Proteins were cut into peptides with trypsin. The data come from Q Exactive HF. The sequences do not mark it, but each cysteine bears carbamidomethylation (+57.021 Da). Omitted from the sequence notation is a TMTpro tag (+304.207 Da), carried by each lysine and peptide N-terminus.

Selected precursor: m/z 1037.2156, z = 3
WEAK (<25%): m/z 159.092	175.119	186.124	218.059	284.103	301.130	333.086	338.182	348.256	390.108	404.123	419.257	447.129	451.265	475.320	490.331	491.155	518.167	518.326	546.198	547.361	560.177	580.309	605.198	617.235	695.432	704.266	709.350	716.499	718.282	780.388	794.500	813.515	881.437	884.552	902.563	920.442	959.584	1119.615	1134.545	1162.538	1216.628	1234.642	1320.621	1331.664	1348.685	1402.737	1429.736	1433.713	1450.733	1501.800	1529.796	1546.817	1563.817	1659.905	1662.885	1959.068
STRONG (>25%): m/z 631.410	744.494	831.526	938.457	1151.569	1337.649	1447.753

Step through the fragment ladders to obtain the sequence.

Since the precursor at m/z 1037.2156 has charge 3+, its neutral mass is 3108.625 Da.

The y series is read from the C-terminus and starts from water plus a proton (19.018):
y1 175.119: +156.101 = R
y2 338.182: +163.063 = Y
y3 451.265: +113.083 = L/I
y4 580.309: +129.044 = E
y5 709.350: +129.041 = E
y6 780.388: +71.038 = A
y7 881.437: +101.049 = T
y8 938.457: +57.020 = G
y10 1151.569: +213.112 = a gap (could be G + R, or N + V, in either order)
y11 1337.649: +186.080 = W
y12 1450.733: +113.084 = L/I
y13 1563.817: +113.084 = L/I
y14 1662.885: +99.068 = V
Remaining mass between the last y ion and MH+: 1446.75 = a gap, left open

b series, read from the N-terminus, starting from a proton (1.007):
b1 419.257: +418.250 = N with the terminal +304.21
b2 518.326: +99.069 = V
b3 631.410: +113.084 = L/I
b4 744.494: +113.084 = L/I
b5 831.526: +87.032 = S
b6 902.563: +71.037 = A
b7 959.584: +57.021 = G
b8 1119.615: +160.031 = C(+57.02)
b9 1234.642: +115.027 = D
b10 1348.685: +114.043 = N
b11 1447.753: +99.068 = V
b12 1546.817: +99.064 = V
b13 1659.905: +113.088 = L/I
b15 1959.068: +299.163 = a gap (could be L/I + W, in either order)

So far the sequence reads NVLLSAGCDNVVLLW<213.112>GTAEELYR, with masses in place of the unread parts. Read L as L or I.

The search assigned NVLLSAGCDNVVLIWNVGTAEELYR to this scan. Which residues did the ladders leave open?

- NV: calculated 213.111, observed 213.112
Whole peptide: calculated 3108.624 Da, measured 3108.625.

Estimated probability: 99%
Ion assignments:
- y1, 175.119
- y2, 338.182
- y3, 451.265
- y4, 580.309
- y5, 709.350
- y6, 780.388
- y7, 881.437
- y8, 938.457
- y10, 1151.569
- y11, 1337.649
- y12, 1450.733
- y13, 1563.817
- y14, 1662.885
- b1, 419.257
- b2, 518.326
- b3, 631.410
- b4, 744.494
- b5, 831.526
- b6, 902.563
- b7, 959.584
- b8, 1119.615
- b9, 1234.642
- b10, 1348.685
- b11, 1447.753
- b12, 1546.817
- b13, 1659.905
- b15, 1959.068
- y8-H2O, 920.442
- y10-NH3, 1134.545
- y11-NH3, 1320.621
- y12-NH3, 1433.713
- b5-H2O, 813.515
- b6-H2O, 884.552
- b9-H2O, 1216.628
- b10-NH3, 1331.664
- b11-H2O, 1429.736
- b12-NH3, 1529.796
- a2, 490.331
- a4, 716.499
- GC internal, 218.059
- WN internal, 301.130
- GCD internal, 333.086
- CDN internal, 390.108
- AGCD internal, 404.123
- GCDN internal, 447.129
- imm W, 159.092